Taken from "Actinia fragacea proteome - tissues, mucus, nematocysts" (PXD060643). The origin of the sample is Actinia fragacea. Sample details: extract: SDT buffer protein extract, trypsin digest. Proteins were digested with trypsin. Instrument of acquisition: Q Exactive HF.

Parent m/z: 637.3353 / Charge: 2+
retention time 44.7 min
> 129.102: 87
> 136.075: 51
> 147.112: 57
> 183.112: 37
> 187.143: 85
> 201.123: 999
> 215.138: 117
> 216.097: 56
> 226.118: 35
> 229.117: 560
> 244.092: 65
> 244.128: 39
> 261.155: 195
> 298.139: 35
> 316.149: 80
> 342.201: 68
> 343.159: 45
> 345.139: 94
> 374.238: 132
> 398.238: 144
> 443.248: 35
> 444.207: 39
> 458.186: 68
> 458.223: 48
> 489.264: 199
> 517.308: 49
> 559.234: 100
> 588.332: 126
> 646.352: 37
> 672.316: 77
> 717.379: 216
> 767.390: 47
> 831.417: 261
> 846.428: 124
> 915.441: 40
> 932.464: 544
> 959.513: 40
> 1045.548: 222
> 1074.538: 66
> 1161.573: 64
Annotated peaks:
| m/z | ion |
|---|---|
| 129.102 | y(1)-H2O |
| 147.112 | y(1) |
| 187.143 | IT-CO internal |
| 201.123 | a(2) |
| 215.138 | IT internal |
| 216.097 | TN internal |
| 229.117 | b(2) |
| 244.092 | NE internal |
| 244.128 | y(2)-NH3 |
| 261.155 | y(2) |
| 342.201 | b(3) |
| 343.159 | NEV internal |
| 345.139 | TNE internal |
| 374.238 | y(3) |
| 443.248 | b(4) |
| 444.207 | TNEV internal |
| 458.186 | NEVD internal |
| 458.223 | y(8)-NH3 2+ |
| 489.264 | y(4) |
| 588.332 | y(5) |
| 717.379 | y(6) |
| 767.390 | b(7)-H2O |
| 831.417 | y(7) |
| 915.441 | y(8)-NH3 |
| 932.464 | y(8) |
| 1045.548 | y(9) |
Rank 1: DIITNEVDLNK - 99%
Modified residues: none; Intensity explained: 83%; Backbone bonds with an ion: 9 of 10; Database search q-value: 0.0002; Observed mass: 1272.656 Da; Order not fixed by the main ion series: D1-I2